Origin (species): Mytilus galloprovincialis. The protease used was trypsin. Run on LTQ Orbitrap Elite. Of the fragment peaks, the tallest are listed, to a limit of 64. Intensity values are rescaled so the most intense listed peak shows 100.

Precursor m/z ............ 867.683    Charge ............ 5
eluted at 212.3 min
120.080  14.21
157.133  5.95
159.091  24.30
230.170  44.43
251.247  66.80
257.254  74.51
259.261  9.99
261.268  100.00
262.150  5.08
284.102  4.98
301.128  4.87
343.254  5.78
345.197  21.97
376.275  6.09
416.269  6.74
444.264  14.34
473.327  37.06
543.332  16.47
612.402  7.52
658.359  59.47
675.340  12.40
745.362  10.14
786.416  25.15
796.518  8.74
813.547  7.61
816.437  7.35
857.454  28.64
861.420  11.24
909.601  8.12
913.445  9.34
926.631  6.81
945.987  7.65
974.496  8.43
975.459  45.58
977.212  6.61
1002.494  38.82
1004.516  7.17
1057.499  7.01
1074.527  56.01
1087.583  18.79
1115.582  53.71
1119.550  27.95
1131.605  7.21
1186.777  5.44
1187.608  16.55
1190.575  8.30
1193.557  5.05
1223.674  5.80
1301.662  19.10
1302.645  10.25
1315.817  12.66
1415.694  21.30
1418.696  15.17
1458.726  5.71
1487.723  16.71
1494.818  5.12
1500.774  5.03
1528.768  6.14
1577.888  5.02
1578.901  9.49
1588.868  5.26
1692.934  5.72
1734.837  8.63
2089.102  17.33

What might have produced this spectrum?
[TMT6plex]-DVVDQAFDALDK[TMT6plex]DHSGK[TMT6plex]LDFDEFLIALRPK[TMT6plex]
ID confidence: 0.99

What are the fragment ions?
376.275 y1, 473.327 y2, 813.547 y5, 926.631 y6, 1186.777 y8, 1315.817 y9, 1692.934 y12, 345.197 b1, 444.264 b2, 543.332 b3, 658.359 b4, 786.416 b5, 857.454 b6, 1004.516 b7, 1119.550 b8, 1190.575 b9, 1418.696 b11, 945.987 b13^2, 612.402 y3-17, 796.518 y5-17, 909.601 y6-17, 416.269 a2, 120.080 immonium F, 230.170 whole tag

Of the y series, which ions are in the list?
y1, y2, y5, y6, y8, y9 and y12.

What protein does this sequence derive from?
EF-hand domain-containing protein (AM593_08310, A0A3R5Q145), residues 78 to 107.